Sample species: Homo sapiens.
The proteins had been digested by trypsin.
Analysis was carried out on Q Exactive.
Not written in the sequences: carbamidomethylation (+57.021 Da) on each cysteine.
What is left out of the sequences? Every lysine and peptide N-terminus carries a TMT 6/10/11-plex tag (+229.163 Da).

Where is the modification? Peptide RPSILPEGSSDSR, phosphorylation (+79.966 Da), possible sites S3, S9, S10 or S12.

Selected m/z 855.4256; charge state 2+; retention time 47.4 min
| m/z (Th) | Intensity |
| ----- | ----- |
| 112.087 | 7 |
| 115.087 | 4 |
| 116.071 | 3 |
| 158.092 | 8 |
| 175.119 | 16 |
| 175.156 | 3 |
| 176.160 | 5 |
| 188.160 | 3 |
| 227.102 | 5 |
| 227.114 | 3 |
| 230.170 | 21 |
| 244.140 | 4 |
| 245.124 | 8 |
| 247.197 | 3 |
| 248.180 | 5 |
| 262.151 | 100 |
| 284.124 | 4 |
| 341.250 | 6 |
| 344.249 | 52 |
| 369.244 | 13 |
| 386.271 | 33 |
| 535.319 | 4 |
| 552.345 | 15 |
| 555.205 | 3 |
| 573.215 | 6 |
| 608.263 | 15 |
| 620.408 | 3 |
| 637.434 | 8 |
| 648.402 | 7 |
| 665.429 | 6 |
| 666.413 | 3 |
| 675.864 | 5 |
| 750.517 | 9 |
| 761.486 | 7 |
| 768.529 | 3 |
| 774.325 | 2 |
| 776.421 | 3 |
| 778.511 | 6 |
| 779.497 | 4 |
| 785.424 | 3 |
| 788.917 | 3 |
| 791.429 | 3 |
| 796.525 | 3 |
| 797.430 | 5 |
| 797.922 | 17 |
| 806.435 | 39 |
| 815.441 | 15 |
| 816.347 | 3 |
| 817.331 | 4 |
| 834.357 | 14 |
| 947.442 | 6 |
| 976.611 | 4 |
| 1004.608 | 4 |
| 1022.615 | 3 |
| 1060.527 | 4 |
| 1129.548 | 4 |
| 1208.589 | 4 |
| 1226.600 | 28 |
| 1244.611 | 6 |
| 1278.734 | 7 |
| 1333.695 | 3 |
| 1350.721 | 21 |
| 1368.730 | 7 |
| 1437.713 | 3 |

It is S3, and not S9, that fits y6 at 608.263, y8 at 834.357 and y9 at 947.442. The modification must be on S3, not on S10, to fit y6 at 608.263, y8 at 834.357 and y9 at 947.442. y2 at 262.151, y6 at 608.263 and y8 at 834.357 can be matched with the modification on S3, but not with it on S12. So it is S3: RPS[Phospho]ILPEGSSDSR.

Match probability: 99%
Peak identities: 112.087 [immonium R-17], 158.092 [y1-17], 175.119 [y1], 227.102 [PE internal], 230.170 [whole tag], 244.140 [y2-18], 245.124 [y2-17], 262.151 [y2], 284.124 [PEG internal], 386.271 [b1], 552.345 [b3-98], 573.215 [PEGSSD internal], 608.263 [y6], 665.429 [b4-98], 675.864 [b11-98^2], 778.511 [b5-98], 806.435 [parent-98^2], 816.347 [y8-18], 817.331 [y8-17], 834.357 [y8], 947.442 [y9], 1004.608 [b7-98], 1060.527 [y10], 1129.548 [y11-98], 1226.600 [y12-98], 1350.721 [b11-98]